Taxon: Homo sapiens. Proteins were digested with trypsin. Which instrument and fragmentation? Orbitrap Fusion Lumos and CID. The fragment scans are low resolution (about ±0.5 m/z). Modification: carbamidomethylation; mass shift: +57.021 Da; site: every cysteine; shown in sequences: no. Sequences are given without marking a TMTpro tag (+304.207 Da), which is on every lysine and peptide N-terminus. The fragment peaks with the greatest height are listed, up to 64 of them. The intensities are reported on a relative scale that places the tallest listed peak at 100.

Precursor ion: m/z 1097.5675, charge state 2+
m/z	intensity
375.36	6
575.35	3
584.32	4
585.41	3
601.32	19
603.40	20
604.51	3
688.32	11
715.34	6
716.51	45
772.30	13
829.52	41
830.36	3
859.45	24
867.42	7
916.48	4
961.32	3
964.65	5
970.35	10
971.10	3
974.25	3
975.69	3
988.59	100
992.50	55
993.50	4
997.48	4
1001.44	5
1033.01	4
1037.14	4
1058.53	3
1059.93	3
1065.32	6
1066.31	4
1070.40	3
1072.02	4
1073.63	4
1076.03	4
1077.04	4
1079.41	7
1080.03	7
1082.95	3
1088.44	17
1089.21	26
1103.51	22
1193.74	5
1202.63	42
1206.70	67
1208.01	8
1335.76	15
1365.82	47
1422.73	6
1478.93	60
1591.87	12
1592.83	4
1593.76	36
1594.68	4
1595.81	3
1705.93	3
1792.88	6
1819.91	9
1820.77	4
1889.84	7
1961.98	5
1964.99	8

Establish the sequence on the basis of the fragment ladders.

For precursor m/z 1097.5675 and charge 2+: neutral mass 2193.120 Da.

Series: y; read from: C-terminus; start: water plus a proton (19.018):
y? 375.36: +356.34 = residues left unassigned
y? 601.32: +225.96 = maybe E + P, or L/I + L/I; order not shown
y? 715.34: +114.02 = N
y? 772.30: +56.96 = G
y? 859.45: +87.15 = S
y? 988.59: +129.14 = E
y? 1103.51: +114.92 = D
y? 1202.63: +99.12 = V
y? 1365.82: +163.19 = Y
y? 1478.93: +113.11 = L/I
y? 1591.87: +112.94 = L/I
y? 1705.93: +114.06 = N
y? 1792.88: +86.95 = S
Gap from the last y ion to MH+: 401.25 = P with the terminal +304.21

b-ion ladder, read starting at the N-terminus, from a single proton (1.007):
b? 603.40: +602.39 = residues left unassigned
b? 716.51: +113.11 = L/I
b? 829.52: +113.01 = L/I
b? 992.50: +162.98 = Y
b? 1206.70: +214.20 = maybe D + V, or L/I + T; order not shown
b? 1335.76: +129.06 = E
b? 1422.73: +86.97 = S
b? 1593.76: +171.03 = maybe G + N; order not shown
b? 1819.91: +226.15 = maybe E + P, or L/I + L/I; order not shown
From the last b ion to the whole peptide (MH+, less water): 356.21 = residues left unassigned

Combined: PSNLLYVDESGN[gap 226.15][gap 356.34]. These steps give only the mass of each gap. L is written for L/I.

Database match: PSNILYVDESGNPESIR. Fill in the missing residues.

226.15 = PE (calculated 226.095)
356.34 = SIR (calculated 356.217)
Total: 2193.124 Da calculated, 2193.120 Da from the precursor.

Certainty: secure, 99%
Explained peaks: 375.36 [y3]; 601.32 [y5]; 715.34 [y6]; 772.30 [y7]; 859.45 [y8]; 988.59 [y9]; 1103.51 [y10]; 1202.63 [y11]; 1365.82 [y12]; 1478.93 [y13]; 1591.87 [y14]; 1705.93 [y15]; 1792.88 [y16]; 603.40 [b3]; 716.51 [b4]; 829.52 [b5]; 992.50 [b6]; 1206.70 [b8]; 1335.76 [b9]; 1422.73 [b10]; 1593.76 [b12]; 1819.91 [b14]; 584.32 [y5-NH3]; 970.35 [y9-H2O]; 975.69 [b6-NH3]; 1073.63 [b7-H2O]; 1889.84 [b15-NH3]; 575.35 [a3]; 688.32 [a4]; 964.65 [a6]; 1088.44 [parent-H2O++]; 604.51 [b3 isotope]; 830.36 [b5 isotope]; 993.50 [b6 isotope]; 1592.83 [y14 isotope]; 1594.68 [b12 isotope]; 1820.77 [b14 isotope]